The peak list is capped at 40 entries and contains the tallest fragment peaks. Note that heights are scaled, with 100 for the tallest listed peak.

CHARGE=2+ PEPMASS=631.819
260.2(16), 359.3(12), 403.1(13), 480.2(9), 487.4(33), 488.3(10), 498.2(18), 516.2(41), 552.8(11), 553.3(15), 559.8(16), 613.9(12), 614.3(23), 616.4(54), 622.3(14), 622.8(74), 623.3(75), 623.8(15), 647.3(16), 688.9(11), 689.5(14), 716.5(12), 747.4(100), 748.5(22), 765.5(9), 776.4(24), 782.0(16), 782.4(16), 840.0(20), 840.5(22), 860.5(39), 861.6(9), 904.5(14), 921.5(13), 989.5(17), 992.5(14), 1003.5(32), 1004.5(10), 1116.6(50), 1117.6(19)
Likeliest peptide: GSEEIMEQVLK
Chance of being right: 99%
Modified residues: none | Monoisotopic mass: 1261.6224 Da | Intensity explained: 66% | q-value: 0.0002 | Residues the ladder does not order: G1-S2
Assigned peaks:
260.2(16) y2+, 359.3(12) y3+, 403.1(13) b4+, 480.2(9) unassigned, 487.4(33) y4+, 488.3(10) y4+ 13C, 498.2(18) b5-H2O+, 516.2(41) b5+, 552.8(11) unassigned, 553.3(15) unassigned, 559.8(16) y9++, 613.9(12) unassigned, 614.3(23) unassigned, 616.4(54) y5+, 622.3(14) unassigned, 622.8(74) prec-H2O++, 623.3(75) unassigned, 623.8(15) unassigned, 647.3(16) b6+, 688.9(11) unassigned, 689.5(14) unassigned, 716.5(12) unassigned, 747.4(100) y6+, 748.5(22) y6+ 13C, 765.5(9) unassigned, 776.4(24) b7+, 782.0(16) unassigned, 782.4(16) unassigned, 840.0(20) unassigned, 840.5(22) unassigned, 860.5(39) y7+, 861.6(9) y7+ 13C, 904.5(14) b8+, 921.5(13) unassigned, 989.5(17) y8+, 992.5(14) unassigned, 1003.5(32) b9+, 1004.5(10) b9+ 13C, 1116.6(50) b10+, 1117.6(19) b10+ 13C

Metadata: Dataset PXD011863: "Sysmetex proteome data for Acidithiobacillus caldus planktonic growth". Sample source (organism): Acidithiobacillus caldus. Conditions of this sample: material: planktonic cells. enzyme=trypsin. The spectra were recorded on LTQ Orbitrap Elite. MS2 resolution: low (0.5 m/z tolerance).